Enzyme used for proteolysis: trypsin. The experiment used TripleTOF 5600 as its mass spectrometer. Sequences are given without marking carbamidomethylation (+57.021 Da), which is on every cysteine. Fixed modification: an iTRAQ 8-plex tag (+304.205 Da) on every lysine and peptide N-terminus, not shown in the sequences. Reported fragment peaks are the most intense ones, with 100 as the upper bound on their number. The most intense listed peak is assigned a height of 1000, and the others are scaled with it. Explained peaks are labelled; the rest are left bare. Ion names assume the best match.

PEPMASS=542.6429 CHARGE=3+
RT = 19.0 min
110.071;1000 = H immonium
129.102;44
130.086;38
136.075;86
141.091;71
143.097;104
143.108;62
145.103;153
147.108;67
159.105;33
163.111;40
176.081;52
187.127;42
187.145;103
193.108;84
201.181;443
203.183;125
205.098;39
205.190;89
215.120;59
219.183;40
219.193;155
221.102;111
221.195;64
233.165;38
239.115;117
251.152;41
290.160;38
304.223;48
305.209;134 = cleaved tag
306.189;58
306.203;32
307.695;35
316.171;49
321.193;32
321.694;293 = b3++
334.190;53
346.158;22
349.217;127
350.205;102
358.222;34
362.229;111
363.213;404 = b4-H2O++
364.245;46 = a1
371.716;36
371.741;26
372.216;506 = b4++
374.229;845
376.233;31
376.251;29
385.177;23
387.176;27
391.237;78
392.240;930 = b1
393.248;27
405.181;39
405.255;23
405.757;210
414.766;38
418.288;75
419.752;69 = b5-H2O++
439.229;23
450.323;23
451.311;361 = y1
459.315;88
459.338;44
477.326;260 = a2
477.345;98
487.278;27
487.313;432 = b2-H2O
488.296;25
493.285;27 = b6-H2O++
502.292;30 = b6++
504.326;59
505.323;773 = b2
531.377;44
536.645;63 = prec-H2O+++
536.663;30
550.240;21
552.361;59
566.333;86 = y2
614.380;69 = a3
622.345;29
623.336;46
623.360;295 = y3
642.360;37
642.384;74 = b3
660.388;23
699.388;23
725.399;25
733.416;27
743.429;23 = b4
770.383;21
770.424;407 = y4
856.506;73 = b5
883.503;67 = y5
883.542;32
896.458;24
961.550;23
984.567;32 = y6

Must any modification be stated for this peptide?
No modifications to list.

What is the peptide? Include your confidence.
- SIHTLFGDK, probable
- SLHTLFGDK, unlikely
The sequence fits with Ile and with Leu.